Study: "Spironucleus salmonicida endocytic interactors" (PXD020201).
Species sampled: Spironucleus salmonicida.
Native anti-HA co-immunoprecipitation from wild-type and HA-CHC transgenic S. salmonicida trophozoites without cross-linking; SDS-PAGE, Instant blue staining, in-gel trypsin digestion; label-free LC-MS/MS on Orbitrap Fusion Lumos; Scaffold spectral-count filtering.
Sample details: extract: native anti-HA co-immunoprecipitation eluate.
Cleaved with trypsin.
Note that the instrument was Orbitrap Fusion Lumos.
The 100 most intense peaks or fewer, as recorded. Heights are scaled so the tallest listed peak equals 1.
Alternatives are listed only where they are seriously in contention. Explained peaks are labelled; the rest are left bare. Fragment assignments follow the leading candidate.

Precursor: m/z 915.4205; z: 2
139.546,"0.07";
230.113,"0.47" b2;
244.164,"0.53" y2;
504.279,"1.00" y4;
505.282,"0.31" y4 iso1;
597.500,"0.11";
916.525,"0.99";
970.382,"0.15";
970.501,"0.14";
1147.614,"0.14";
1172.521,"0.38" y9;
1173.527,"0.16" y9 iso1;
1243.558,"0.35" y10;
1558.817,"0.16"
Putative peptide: TQQTQANEFYDPYPK
Posterior probability: 90%
Formula: C82H116N20O28
Calculated monoisotopic mass: 1828.8268 Da
Precursor error: -0.2 ppm
Matched intensity: 64%
Bond coverage: 5 of 14
Source protein: Uncharacterized protein (SS50377_12658, V6LR34)
Position in protein: 44-58
Observed mass: 1828.826 Da